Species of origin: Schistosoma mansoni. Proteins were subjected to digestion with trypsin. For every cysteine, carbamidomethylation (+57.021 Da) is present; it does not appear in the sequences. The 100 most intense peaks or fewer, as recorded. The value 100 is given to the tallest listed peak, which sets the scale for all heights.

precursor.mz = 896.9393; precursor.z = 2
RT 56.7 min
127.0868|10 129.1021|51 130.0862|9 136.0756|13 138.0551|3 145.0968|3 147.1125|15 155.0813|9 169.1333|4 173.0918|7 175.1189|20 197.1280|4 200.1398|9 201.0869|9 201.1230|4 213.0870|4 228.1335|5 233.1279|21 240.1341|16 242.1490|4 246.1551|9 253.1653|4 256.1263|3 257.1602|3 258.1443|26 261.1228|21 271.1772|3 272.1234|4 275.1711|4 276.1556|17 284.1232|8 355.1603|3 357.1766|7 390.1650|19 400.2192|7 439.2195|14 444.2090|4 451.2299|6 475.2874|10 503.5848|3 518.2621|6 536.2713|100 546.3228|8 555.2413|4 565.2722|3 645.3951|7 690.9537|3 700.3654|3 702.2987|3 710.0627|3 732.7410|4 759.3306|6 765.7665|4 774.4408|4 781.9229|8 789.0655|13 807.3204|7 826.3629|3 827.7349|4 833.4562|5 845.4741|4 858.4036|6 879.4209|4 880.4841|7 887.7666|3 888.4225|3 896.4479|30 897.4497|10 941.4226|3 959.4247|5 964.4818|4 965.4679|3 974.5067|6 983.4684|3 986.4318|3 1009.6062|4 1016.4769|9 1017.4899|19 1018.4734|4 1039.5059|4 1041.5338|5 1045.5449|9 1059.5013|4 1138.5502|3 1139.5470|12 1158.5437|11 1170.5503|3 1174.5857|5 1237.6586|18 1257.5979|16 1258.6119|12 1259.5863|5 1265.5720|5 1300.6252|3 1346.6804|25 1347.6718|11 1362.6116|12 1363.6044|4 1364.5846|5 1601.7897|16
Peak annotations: y1-H2O 129.10, y1-NH3 130.09, immonium Y 136.08, y1 147.11, b2 200.14, b3-H2O 253.17, y2-H2O 258.14, b3 271.18, y2 276.16, internal PYE 390.17, b4 400.22, y3 439.22, internal AEKD 444.21, y4-H2O 518.26, y4 536.27, precursor-NH3(2+) 888.42, b10 1158.54, y10 1265.57
Peptide candidates:
1. AKAEKDWEEAVPYEK | 99%
Modifications: none
Elemental formula: C81H121N19O27
Monoisotopic mass: 1791.8679 Da
Precursor error: -2.2 ppm
Matched intensity: 35%
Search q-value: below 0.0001
From protein: Putative tropomodulin (G4VJX4)
Organism: Schistosoma mansoni